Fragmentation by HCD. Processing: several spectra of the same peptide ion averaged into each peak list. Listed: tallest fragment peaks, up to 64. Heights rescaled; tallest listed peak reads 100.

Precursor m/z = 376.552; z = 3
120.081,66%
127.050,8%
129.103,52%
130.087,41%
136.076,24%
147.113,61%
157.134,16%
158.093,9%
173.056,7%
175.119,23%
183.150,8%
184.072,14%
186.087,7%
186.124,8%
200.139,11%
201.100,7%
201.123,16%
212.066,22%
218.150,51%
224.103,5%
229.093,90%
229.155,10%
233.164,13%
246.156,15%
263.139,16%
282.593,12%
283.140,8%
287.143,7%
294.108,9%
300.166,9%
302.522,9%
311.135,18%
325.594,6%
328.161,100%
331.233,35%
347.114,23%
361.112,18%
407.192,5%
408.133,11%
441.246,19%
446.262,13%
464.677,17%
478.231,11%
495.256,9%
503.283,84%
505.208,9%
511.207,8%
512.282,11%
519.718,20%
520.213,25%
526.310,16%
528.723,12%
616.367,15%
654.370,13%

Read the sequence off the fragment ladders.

Precursor record: m/z 376.552 | charge 3+ | neutral mass 1126.634 Da.

From the C-terminus, the y series, with water plus one proton (19.018) as its origin:
y1 147.113: +128.095 = K
y2 218.150: +71.037 = A
y3 331.233: +113.083 = L/I
y4 446.262: +115.029 = D
y5 503.283: +57.021 = G
y6 616.367: +113.084 = L/I
Remaining mass between the last y ion and MH+: 511.27 = a stretch of undetermined residues

From a start of one proton (1.007), the b ions read from the N-terminal end:
b2 229.093: +228.086 = possibly M + P, or N + N
b3 328.161: +99.068 = V
b4 441.246: +113.085 = L/I
b5 512.282: +71.036 = A

Result: [gap 228.086]VLALGDLAK, incomplete where a mass is shown. L = Leu or Ile.

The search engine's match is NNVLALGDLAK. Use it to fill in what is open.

NN accounts for the 228.086 gap (calc. 228.086).
Whole peptide: calculated 1126.635 Da, measured 1126.634.

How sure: 0.99
Assigned peaks: 147.113 y1; 218.150 y2; 331.233 y3; 446.262 y4; 503.283 y5; 616.367 y6; 229.093 b2; 328.161 b3; 441.246 b4; 512.282 b5; 129.103 y1-H2O; 130.087 y1-NH3; 200.139 y2-H2O; 201.123 y2-NH3; 212.066 b2-NH3; 311.135 b3-NH3; 495.256 b5-NH3; 201.100 a2; 300.166 a3; 173.056 internal GD